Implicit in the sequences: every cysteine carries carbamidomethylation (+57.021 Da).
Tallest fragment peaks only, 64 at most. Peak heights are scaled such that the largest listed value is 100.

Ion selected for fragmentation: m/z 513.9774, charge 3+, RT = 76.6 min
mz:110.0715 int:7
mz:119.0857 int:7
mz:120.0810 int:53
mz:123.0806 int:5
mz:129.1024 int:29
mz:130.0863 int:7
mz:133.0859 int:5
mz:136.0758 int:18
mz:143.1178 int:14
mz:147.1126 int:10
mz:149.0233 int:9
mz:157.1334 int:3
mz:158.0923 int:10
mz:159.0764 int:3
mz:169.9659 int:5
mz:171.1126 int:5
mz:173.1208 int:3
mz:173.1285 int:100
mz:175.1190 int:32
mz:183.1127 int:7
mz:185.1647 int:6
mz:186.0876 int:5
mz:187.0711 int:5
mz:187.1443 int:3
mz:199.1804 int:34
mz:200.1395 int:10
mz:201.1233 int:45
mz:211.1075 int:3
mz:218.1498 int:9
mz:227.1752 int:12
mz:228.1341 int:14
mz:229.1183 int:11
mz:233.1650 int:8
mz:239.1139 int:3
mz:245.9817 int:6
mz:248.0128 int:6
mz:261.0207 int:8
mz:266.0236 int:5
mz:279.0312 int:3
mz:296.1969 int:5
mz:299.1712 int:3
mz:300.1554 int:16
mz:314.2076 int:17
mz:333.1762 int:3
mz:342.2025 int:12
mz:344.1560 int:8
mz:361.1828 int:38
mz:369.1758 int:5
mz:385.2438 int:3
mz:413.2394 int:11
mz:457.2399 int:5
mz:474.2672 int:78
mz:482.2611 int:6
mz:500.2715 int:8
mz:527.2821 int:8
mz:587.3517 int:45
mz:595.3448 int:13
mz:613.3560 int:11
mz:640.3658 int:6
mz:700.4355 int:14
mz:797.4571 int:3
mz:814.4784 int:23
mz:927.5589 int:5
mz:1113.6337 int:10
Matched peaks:
175.1190	y1 +R
361.1828	y3 +GE
474.2672	y4 +I
587.3517	y5 +I
700.4355	y6 +L
814.4784	y7 +N
927.5589	y8 +I
1113.6337	y10 +DA
201.1233	b2 +SI
314.2076	b3 +I
613.3560	b6 +IDA
158.0923	y1-NH3
344.1560	y3-NH3
457.2399	y4-NH3
797.4571	y7-NH3
183.1127	b2-H2O
296.1969	b3-H2O
595.3448	b6-H2O
173.1285	a2
143.1178	IG-CO internal
159.0764	DA-CO internal
171.1126	IG internal
187.0711	DA internal
199.1804	II-CO internal
200.1395	IN-CO internal
227.1752	II internal
228.1341	IN internal
229.1183	ID internal
299.1712	AIN internal
300.1554	IDA internal
342.2025	IID internal
413.2394	IIDA internal
Peptide: SIIIDAINLIIGER - 0.99
Mods: none; Calculated mass: 1538.9032 Da; Backbone bonds with an ion: 10 of 13; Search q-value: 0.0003; Species: Tepidanaerobacter acetatoxydans; Observed mass: 1538.910 Da; Stretches of unproven order: S1-I2, D5-A6, G12-E13

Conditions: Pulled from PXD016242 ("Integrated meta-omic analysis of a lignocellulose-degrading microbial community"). Conditions of this sample: organism: SEM1b microbial consortium (Ruminiclostridium thermocellum, Coprothermobacter proteolyticus, Methanothermobacter thermautotrophicus and others); material: cells from culture; medium: spruce cellulose medium; time: 23 h. Proteins were cut into peptides with trypsin. These are HCD spectra acquired on Q Exactive.